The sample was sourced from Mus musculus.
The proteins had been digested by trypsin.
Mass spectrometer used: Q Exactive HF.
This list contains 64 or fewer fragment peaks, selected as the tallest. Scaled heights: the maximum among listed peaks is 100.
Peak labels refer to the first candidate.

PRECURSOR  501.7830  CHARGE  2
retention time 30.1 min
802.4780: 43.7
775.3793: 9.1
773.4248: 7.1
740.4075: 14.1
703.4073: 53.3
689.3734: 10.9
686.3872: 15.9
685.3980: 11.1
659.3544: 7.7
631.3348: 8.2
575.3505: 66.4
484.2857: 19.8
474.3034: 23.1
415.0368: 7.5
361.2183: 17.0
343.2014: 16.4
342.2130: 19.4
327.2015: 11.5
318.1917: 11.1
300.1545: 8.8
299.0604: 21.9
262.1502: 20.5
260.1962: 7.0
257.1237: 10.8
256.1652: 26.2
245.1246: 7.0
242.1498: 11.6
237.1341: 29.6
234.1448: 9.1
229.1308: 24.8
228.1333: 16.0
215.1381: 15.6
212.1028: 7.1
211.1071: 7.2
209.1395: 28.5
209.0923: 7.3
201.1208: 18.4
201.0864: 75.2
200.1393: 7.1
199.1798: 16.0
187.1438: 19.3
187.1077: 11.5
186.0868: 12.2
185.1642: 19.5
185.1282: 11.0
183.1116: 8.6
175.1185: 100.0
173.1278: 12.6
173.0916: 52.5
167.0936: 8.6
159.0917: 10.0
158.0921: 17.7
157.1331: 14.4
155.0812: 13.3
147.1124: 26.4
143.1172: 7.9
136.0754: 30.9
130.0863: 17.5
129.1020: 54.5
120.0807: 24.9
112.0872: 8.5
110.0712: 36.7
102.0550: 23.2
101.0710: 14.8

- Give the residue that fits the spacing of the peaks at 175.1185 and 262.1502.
  The gap comes to 87.0317. The residue that fits is serine (S), residue mass 87.0320.

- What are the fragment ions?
  101.07 imm(Q)
102.06 imm(E)
112.09 imm(R-NH3)
158.09 y1-NH3
173.09 a2
175.12 y1
187.11 internal-VS
187.14 internal-TL-CO
200.14 internal-VQ-CO
201.09 b2
215.14 internal-TL
228.13 internal-VQ
245.12 y2-NH3
262.15 y2
300.15 b3
343.20 y6-H2O++
361.22 y3
474.30 y4
575.35 y5
685.40 y6-H2O
686.39 y6-NH3
703.41 y6
802.48 y7

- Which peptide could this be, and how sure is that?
  AEVQTLVSR (confidence 0.99)